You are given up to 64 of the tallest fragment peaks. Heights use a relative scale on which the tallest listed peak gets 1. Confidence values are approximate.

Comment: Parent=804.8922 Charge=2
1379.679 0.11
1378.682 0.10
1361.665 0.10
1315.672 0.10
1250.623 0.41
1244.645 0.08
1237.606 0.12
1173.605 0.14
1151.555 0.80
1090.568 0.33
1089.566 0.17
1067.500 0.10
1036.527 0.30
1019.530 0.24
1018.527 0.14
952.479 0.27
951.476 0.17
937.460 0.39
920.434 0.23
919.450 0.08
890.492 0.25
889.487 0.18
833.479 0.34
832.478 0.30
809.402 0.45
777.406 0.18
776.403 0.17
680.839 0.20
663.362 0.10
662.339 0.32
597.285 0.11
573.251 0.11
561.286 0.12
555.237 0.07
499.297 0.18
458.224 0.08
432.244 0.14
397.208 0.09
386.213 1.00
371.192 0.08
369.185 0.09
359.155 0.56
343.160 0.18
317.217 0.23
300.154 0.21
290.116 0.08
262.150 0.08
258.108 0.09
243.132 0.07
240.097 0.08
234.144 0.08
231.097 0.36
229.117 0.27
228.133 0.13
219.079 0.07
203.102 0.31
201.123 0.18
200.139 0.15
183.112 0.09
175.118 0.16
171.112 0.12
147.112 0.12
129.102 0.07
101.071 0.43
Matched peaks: y10 (1151.555); b3 (359.155); y7 (809.402); imm. Q (101.071); y11 (1250.623); y8 (937.460); b2 (231.097); y6 (662.339); a2 (203.102); y9 (1036.527); y3 (317.217); y8-NH3 (920.434); y12-H2O++ (680.839); internal QVD (343.160); internal QV-CO (200.139); y4 (432.244); internal QV (228.133); internal GI (171.112); y1 (147.112); y5 (561.286); b5 (573.251); y12 isotope (1379.679); y12 (1378.682); y12-NH3 (1361.665); internal EQ (258.108); b4 (458.224); y8-H2O (919.450); internal EQ-H2O (240.097); y1-H2O (129.102); b5-H2O (555.237)
What it could be:
  TEQVDVQFTEDGIK	very high, 99%
Error: +1.2 ppm; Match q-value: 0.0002; Residues the ladder does not order: T1-E2, G12-I13

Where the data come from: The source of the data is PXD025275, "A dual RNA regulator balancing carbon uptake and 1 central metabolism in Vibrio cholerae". Sample source (organism): Vibrio cholerae O1 biovar El Tor str. N16961. Experimental condition: material: cell lysate immunoprecipitate; genotype: wild type with SPA-tagged vcdP over-expression plasmid; treatment: anti-FLAG pull-down; medium: LB; time: mid-log phase. Proteins were digested with trypsin. Fragmentation by HCD; spectra measured on Q Exactive Plus.